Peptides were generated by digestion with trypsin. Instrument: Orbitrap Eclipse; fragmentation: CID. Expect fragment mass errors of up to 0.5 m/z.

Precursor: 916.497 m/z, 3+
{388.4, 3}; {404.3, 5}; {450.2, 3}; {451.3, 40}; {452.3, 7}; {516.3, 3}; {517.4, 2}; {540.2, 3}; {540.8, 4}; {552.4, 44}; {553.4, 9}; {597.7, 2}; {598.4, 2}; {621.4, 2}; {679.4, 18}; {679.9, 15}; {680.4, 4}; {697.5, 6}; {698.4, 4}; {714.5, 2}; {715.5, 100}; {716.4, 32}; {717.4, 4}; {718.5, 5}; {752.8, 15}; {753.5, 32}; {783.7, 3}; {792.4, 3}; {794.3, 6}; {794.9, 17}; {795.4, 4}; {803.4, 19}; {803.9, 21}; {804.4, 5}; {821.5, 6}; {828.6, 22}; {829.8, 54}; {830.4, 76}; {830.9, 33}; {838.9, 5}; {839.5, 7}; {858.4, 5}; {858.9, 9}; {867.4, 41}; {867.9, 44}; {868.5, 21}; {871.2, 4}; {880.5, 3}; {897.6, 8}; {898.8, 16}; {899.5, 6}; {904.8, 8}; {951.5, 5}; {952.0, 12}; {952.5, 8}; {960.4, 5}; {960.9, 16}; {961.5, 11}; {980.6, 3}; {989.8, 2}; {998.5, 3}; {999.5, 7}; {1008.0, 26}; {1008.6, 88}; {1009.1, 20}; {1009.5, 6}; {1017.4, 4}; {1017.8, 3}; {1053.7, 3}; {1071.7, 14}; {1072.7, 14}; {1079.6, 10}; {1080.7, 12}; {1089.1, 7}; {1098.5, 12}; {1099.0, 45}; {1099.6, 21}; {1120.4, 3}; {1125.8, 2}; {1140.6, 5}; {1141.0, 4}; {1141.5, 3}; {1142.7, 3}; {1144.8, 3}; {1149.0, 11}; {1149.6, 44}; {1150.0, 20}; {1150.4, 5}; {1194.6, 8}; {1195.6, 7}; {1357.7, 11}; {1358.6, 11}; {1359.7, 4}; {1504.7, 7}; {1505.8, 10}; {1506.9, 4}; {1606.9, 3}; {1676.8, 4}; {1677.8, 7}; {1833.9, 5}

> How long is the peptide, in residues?
Number of residues: 20.

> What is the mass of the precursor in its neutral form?
The neutral mass is 2746.469 Da, from (m/z − 1.00728) × 3.

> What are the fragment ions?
{"404.3": "b1", "451.3": "y1", "452.3": "y1 M+1", "552.4": "y2", "553.4": "y2 M+1", "679.4": "b10²⁺", "697.5": "y3-H2O", "715.5": "y3", "716.4": "y3 M+1", "718.5": "b5", "752.8": "b11²⁺", "803.4": "b12²⁺", "828.6": "y4", "867.9": "b14²⁺", "897.6": "y5-H2O", "960.9": "b16²⁺", "980.6": "b7", "1008.0": "b17-H2O²⁺", "1053.7": "y7-H2O", "1071.7": "y7", "1079.6": "b8", "1099.0": "b18²⁺", "1142.7": "y8", "1149.0": "b19²⁺", "1194.6": "b9", "1195.6": "b9 M+1", "1357.7": "b10", "1358.6": "b10 M+1", "1504.7": "b11", "1676.8": "b13"}

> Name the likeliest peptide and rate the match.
{"(+304.21)-VGTGVDFVDYFTAGVSIYTK(+304.21)": 0.99}

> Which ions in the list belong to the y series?
y1, y2, y3, y4, y7 and y8.